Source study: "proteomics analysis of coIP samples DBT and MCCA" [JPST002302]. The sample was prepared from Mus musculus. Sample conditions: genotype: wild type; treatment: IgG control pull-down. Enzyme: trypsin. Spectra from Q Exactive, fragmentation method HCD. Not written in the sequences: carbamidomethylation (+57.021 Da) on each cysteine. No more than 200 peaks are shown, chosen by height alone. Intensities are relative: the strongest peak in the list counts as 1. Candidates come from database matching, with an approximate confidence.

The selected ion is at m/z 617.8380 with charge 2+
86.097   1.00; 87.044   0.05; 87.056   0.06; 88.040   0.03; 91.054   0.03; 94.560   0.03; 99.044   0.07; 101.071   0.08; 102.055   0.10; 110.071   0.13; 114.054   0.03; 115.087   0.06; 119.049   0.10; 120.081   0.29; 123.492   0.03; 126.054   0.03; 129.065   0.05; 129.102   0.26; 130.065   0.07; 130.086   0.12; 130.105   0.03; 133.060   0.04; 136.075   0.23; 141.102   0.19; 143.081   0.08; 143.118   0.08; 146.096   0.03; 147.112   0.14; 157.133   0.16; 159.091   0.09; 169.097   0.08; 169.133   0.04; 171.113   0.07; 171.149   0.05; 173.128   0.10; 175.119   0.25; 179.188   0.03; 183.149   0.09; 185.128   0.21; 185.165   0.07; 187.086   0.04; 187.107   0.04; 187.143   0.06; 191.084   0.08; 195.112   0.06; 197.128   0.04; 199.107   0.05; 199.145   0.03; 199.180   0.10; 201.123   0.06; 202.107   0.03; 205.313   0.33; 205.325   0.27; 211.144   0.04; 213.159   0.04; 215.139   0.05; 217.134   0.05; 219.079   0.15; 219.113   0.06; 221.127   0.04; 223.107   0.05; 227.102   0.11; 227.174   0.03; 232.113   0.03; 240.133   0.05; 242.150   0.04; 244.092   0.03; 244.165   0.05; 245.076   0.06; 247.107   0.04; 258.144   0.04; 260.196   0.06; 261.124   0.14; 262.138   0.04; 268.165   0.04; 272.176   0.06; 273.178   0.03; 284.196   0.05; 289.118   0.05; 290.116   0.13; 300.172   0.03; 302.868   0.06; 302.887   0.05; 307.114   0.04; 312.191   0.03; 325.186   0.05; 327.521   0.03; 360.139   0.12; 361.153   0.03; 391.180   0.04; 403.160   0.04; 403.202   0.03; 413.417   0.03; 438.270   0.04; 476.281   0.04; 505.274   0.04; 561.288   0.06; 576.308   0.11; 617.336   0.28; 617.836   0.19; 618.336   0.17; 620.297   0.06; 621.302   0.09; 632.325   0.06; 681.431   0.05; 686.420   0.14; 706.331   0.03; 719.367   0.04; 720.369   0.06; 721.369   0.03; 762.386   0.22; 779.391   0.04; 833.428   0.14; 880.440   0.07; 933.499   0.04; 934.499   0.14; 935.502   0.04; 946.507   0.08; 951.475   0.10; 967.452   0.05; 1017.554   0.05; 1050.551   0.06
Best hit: LAVATFAGIEN(deam)K [0.99]
Molecular formula: C56H91N13O18 | Monoisotopic mass: 1233.6605 Da | Precursor error: +0.8 ppm | Share of listed intensity explained: 31% | Cleavages seen: 9 of 11 | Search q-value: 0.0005 | Protein: Electrogenic aspartate/glutamate antiporter SLC25A13, mitochondrial (Slc25a13, Q9QXX4) | Residues: 643-654 | Measured neutral mass: 1233.661 Da | Residues whose order the peaks leave open: L1-A2, G8-I9
Peak assignments:
86.097: imm. L/I
102.055: imm. E
120.081: imm. F
129.102: y1-18
130.086: y1-17
130.105: y1-18 13C
147.112: y1
157.133: a2
185.128: b2
242.150: int(AVA)
262.138: y2
284.196: b3
391.180: y3
438.270: b5-18
561.288: y5
617.836: precursor(2+)
618.336: precursor(2+) 13C
632.325: y6
779.391: y7
880.440: y8
951.475: y9
1050.551: y10